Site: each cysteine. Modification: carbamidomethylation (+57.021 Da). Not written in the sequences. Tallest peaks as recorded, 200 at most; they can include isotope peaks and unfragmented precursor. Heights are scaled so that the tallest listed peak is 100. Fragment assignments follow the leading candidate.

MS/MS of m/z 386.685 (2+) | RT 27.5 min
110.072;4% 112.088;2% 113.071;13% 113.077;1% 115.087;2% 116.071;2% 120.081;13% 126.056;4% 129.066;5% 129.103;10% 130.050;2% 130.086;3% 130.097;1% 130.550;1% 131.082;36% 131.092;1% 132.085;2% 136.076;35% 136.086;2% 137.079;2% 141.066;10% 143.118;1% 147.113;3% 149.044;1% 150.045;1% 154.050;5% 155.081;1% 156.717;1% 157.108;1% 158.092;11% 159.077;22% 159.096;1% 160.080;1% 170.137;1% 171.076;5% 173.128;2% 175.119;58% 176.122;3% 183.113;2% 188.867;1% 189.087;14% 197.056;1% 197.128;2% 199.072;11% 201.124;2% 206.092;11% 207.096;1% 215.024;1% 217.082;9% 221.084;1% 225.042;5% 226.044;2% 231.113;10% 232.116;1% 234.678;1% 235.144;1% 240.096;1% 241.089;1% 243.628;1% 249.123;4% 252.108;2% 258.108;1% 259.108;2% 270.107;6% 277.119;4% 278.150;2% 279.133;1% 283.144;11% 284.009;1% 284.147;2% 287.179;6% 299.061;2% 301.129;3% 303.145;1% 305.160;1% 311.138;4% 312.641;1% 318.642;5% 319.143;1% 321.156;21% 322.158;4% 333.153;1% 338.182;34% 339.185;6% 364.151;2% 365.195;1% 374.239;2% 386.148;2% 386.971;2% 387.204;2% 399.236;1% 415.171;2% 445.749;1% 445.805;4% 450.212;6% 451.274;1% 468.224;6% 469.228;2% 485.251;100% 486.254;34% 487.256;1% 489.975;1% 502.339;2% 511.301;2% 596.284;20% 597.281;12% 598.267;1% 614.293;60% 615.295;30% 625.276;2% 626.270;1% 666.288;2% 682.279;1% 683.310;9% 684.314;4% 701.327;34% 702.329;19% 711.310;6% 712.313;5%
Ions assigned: y1 175.119 | y2 338.182 | y3 485.251 | y4 614.293 | y5 701.327 | b2 159.077 | y1-H2O 157.108 | y1-NH3 158.092 | y2-NH3 321.156 | y3-NH3 468.224 | y4-H2O 596.284 | y5-H2O 683.310 | b2-H2O 141.066 | b3-H2O 270.107 | a2 131.082 | internal-SE-CO 189.087 | internal-SE-H2O 199.072 | internal-SE 217.082 | internal-EF-CO 249.123 | internal-EF-H2O 259.108 | internal-EF 277.119 | internal-FY-CO 283.144 | internal-FY 311.138 | internal-SEF 364.151 | immonium R-NH3 112.088 | immonium F 120.081 | immonium Y 136.076 | a2 iso1 132.085 | immonium Y iso1 137.079 | y1-NH3 iso1 159.096 | b2 iso1 160.080 | y1 iso1 176.122 | internal-FY-CO iso1 284.147 | y2-NH3 iso1 322.158 | y2 iso1 339.185 | y3-NH3 iso1 469.228 | y3 iso1 486.254 | y3 iso2 487.256 | y4-H2O iso1 597.281 | y4 iso1 615.295 | y5-H2O iso1 684.314 | y5 iso1 702.329
Plausible peptides:
- ASEFYR | very strong, 99%
Mods: none | Chemical formula: C35H49N9O11 | Monoisotopic mass: 771.3552 Da | Explained intensity: 77% | Bond coverage: 5 of 5 | Observed mass: 771.355 Da | Residues whose order the peaks leave open: none

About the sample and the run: Organism(s): Homo sapiens. Spectra were acquired by HCD fragmentation.